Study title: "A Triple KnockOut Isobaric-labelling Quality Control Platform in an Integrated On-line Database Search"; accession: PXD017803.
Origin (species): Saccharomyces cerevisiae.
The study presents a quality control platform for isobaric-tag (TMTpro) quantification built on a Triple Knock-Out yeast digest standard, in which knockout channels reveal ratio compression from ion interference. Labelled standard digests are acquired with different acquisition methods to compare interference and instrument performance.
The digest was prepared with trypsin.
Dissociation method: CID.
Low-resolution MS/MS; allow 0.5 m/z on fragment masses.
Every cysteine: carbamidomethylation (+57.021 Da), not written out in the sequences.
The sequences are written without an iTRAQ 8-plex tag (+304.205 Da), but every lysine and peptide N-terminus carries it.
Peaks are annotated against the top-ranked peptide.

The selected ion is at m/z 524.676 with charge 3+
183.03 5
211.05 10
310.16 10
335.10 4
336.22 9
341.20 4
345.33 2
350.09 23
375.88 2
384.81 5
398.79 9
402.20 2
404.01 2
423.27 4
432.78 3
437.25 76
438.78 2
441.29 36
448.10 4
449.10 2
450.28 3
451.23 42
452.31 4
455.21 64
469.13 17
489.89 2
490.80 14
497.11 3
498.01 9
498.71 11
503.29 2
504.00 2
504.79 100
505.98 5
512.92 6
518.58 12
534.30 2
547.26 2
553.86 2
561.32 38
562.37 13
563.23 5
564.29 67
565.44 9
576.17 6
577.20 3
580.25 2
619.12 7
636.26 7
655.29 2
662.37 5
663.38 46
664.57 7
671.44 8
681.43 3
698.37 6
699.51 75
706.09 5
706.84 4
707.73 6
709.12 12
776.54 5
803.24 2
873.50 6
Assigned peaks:
451.23: y1 +K
564.29: y2 +L
663.38: y3 +V
776.54: y4 +L
873.50: y5 +P
437.25: y5^2
350.09: b4^2
398.79: b5^2 +P
455.21: b6^2 +L
504.79: b7^2 +V
561.32: b8^2 +L
547.26: y2-NH3
518.58: precursor-H2O^3
452.31: y1 iso1
565.44: y2 iso1
664.57: y3 iso1
Ranking: {"VTGHPLVLK": "99%"}
Modified residues: only the fixed ones
Calculated mass: 1571.0020 Da
Share of listed intensity explained: 59%
Backbone bonds with an ion: 5 of 8
Precursor neutral mass: 1571.006 Da